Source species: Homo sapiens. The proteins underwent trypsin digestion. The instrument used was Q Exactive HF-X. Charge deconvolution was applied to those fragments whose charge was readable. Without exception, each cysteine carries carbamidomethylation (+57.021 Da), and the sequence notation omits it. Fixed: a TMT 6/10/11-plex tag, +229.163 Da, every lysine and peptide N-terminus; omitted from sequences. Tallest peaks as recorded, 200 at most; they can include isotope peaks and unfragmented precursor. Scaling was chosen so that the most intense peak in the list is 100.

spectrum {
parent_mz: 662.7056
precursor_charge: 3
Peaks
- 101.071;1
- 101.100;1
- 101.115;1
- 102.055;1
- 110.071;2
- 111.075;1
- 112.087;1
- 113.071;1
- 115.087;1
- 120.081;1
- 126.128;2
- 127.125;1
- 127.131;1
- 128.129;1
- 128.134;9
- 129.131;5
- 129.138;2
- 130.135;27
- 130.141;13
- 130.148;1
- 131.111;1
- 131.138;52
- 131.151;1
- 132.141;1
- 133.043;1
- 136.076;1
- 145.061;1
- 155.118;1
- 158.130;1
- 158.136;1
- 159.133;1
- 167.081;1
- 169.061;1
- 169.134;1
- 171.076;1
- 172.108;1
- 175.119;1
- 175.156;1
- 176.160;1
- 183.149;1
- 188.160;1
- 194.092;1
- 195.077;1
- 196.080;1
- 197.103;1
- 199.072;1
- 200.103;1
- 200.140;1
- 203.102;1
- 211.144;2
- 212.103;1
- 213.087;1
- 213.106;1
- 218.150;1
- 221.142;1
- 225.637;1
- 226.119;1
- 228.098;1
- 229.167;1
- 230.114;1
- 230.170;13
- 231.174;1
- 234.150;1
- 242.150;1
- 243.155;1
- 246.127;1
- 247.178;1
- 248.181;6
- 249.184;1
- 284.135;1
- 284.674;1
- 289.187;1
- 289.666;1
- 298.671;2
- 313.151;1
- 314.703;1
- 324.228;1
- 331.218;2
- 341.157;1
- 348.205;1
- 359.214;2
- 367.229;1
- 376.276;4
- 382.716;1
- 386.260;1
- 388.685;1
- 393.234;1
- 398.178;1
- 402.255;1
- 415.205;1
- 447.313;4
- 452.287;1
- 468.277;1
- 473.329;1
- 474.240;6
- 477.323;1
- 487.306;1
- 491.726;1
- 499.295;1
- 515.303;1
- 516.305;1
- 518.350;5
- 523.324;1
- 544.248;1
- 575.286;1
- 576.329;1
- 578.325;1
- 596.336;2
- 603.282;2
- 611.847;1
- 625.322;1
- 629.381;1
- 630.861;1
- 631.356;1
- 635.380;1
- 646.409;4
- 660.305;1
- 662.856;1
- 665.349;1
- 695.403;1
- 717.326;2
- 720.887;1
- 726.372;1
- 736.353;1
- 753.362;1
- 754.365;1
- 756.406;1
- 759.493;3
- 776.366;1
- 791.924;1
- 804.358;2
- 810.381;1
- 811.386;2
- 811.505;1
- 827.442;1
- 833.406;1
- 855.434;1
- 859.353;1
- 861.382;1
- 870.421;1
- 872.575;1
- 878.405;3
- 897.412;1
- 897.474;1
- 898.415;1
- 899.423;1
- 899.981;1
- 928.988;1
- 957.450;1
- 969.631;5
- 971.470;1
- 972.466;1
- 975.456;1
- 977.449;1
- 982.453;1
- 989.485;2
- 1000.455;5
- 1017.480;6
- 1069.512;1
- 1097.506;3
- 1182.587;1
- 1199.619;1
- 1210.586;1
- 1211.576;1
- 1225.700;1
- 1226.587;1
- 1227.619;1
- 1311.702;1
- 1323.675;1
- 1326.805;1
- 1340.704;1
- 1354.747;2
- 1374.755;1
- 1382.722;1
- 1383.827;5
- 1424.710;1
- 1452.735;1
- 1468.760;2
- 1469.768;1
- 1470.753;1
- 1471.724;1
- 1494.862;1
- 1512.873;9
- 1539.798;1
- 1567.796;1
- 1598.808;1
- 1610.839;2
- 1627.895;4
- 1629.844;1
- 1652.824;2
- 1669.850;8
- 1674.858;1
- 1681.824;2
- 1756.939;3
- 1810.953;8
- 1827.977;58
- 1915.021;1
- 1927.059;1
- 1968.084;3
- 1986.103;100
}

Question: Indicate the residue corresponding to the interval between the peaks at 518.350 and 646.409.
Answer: Peak-to-peak difference 128.059; matches glutamine (Q), residue mass 128.059.

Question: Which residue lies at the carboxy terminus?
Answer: Lysine (K)

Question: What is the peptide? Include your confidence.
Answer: EDEGGSGRPLLQAAK (0.99)

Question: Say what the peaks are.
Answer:
imm. Q: 101.07
imm. E: 102.06
imm. R-NH3: 112.09
reporter: 126.13
reporter: 127.13
reporter: 127.13
reporter: 128.13
reporter: 128.13
reporter: 129.13
reporter: 129.14
reporter: 130.14
reporter: 130.14
reporter: 130.15
reporter: 131.14
reporter: 131.15
reporter isotope: 132.14
tag ion: 230.17
tag ion isotope: 231.17
int. PLL: 324.23
a1: 331.22
b1: 359.21
y1: 376.28
y2: 447.31
int. PLLQ: 452.29
b2: 474.24
y3: 518.35
int. PLLQA: 523.32
a3: 575.29
b3: 603.28
y4-NH3: 629.38
y4: 646.41
b4: 660.31
b5: 717.33
b12-NH3^2+: 726.37
y5: 759.49
a6: 776.37
b6: 804.36
b7: 861.38
y6: 872.58
y7: 969.63
a8: 989.49
b8-NH3: 1000.46
b8: 1017.48
b9-NH3: 1097.51
a10: 1199.62
b10-NH3: 1210.59
b10: 1227.62
b11-NH3: 1323.68
y11: 1326.81
b11: 1340.70
y12: 1383.83
b12: 1468.76
b12 isotope: 1469.77
y13-H2O: 1494.86
y13: 1512.87
b13: 1539.80
b14: 1610.84
y14: 1627.90
precursor: 1986.10